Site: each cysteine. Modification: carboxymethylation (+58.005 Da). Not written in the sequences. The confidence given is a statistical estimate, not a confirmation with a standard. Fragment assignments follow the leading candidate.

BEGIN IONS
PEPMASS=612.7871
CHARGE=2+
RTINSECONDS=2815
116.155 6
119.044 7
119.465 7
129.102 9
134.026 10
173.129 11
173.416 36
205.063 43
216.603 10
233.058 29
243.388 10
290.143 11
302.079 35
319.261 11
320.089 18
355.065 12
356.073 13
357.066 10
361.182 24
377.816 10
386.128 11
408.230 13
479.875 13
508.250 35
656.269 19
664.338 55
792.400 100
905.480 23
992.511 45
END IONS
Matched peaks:
y3 +GER 361.182
y4 +F 508.250
y5 +K[Formyl] 664.338
y6 +Q 792.400
y7 +L 905.480
y8 +S 992.511
b2 +CA 233.058
b3 +S 320.089
b3-H2O 302.079
a1 134.026
a2 205.063
Ranked matches:
#1 CASLQK[Formyl]FGER, 45%
#2 CASIQK[Formyl]FGER, 45%
The I/L forms fit the peaks equally well.

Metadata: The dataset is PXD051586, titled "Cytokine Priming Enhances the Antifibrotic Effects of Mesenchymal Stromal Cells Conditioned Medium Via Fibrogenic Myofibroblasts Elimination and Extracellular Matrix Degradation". Derived from Homo sapiens. Conditions of this sample: strain: adipose-derived mesenchymal stromal cells; material: conditioned medium; treatment: none (resting); extract: proteins retained on 3 kDa filter. Proteins were digested with trypsin. Mass spectrometer used: Orbitrap Fusion.